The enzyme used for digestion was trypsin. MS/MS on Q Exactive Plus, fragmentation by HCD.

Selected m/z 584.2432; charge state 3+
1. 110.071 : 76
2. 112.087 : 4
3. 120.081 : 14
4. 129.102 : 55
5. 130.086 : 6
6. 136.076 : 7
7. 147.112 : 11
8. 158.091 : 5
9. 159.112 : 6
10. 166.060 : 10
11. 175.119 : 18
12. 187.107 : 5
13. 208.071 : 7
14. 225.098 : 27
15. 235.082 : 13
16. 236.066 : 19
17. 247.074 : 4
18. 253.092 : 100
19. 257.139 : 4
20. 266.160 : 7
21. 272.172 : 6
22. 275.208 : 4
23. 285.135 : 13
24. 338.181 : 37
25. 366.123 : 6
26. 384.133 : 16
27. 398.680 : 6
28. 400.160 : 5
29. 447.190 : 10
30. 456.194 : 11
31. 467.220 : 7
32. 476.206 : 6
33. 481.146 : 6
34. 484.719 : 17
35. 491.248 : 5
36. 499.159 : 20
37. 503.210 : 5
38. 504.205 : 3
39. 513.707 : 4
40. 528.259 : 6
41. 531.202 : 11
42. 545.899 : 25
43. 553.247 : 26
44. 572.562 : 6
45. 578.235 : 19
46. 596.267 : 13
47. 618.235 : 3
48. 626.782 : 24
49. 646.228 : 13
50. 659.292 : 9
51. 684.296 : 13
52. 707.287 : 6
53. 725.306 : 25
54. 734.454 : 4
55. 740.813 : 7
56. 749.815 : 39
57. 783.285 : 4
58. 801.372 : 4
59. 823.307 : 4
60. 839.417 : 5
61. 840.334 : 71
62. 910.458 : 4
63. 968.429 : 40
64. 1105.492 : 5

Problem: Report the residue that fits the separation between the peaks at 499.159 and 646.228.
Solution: The peaks are 147.069 apart, matching phenylalanine (F) with residue mass 147.068.

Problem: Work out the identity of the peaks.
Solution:
175.119: y1 +R
338.181: y2 +Y
467.220: y3 +E
596.267: y4 +E
725.306: y5 +E
840.334: y6 +D
968.429: y7 +K
484.719: y7^2
1105.492: y8 +H
553.247: y8^2
626.782: y9^2 +F
684.296: y10^2 +D
749.815: y11^2 +M
545.899: y12^3 +H
253.092: b2 +DH
384.133: b3 +M
499.159: b4 +D
646.228: b5 +F
783.285: b6 +H
456.194: b7^2 +K
513.707: b8^2 +D
158.091: y1-17
823.307: y6-17
476.206: y7-17^2
740.813: y11-18^2
235.082: b2-18
366.123: b3-18
481.146: b4-18
447.190: b7-18^2
225.098: a2
618.235: a5
247.074: int MD
257.139: int FH-28
266.160: int HK
285.135: int FH
400.160: int DFH
528.259: int DFHK
531.202: int HMDF
110.071: imm H
112.087: imm R-17
120.081: imm F
136.076: imm Y

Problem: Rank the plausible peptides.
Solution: DHMDFHKDEEEYR (0.99)